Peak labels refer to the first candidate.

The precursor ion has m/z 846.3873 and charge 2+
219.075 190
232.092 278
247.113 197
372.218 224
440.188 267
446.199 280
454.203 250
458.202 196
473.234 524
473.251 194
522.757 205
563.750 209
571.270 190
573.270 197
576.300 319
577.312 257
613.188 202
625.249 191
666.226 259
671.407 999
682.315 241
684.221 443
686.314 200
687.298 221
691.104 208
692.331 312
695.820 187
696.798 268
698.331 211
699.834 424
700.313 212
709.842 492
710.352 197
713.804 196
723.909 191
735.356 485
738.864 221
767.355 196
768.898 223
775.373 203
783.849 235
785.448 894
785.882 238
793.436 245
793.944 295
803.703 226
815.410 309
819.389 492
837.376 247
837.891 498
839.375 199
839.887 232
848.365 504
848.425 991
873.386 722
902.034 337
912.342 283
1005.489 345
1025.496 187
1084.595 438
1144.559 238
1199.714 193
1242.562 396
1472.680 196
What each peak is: {"y6": 576.300, "y8 +QD": 819.389, "y10 +SV": 1005.489, "b5": 687.298, "b7 +SV": 873.386, "y5-NH3": 446.199, "parent-H2O 2+": 837.376, "parent-NH3 2+": 837.891}
Assignment: (-17.03)-QQFYHSVQDLSGGSR
Confidence in the match: uncertain, 60%
Other contenders: n/a
Observed mass: 1690.760 Da

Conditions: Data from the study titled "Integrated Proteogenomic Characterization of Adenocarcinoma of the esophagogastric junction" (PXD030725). Material from Homo sapiens was analysed. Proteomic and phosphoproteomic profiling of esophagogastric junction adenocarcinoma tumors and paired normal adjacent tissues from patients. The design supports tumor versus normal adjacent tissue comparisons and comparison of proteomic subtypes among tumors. Experimental condition: material: esophagogastric junction tissue. Digestion enzyme: trypsin. The mass spectrometer was autoflex.